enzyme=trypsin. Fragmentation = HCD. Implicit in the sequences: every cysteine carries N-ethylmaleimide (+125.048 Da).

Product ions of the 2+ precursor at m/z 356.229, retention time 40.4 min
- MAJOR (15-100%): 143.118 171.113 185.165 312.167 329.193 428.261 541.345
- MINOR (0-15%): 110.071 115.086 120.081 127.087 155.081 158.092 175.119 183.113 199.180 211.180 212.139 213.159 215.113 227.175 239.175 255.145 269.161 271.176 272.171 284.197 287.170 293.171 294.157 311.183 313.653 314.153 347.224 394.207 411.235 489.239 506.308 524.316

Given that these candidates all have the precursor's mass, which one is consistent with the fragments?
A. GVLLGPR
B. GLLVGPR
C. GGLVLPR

B fits best. Matched b and y ions stand at 3 for A, 8 for B and 2 for C.

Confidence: very strong
Fragment annotation:
127.087  internal GP-CO
143.118  a2
155.081  internal GP
158.092  y1-NH3
171.113  b2
175.119  y1
185.165  internal LV-CO
199.180  internal LL-CO
213.159  internal LV
227.175  internal LL
255.145  y2-NH3
271.176  y5(2+)
272.171  y2
284.197  b3
311.183  y3-H2O
312.167  y3-NH3
329.193  y3
347.224  parent-H2O(2+)
411.235  y4-NH3
428.261  y4
524.316  y5-NH3
541.345  y5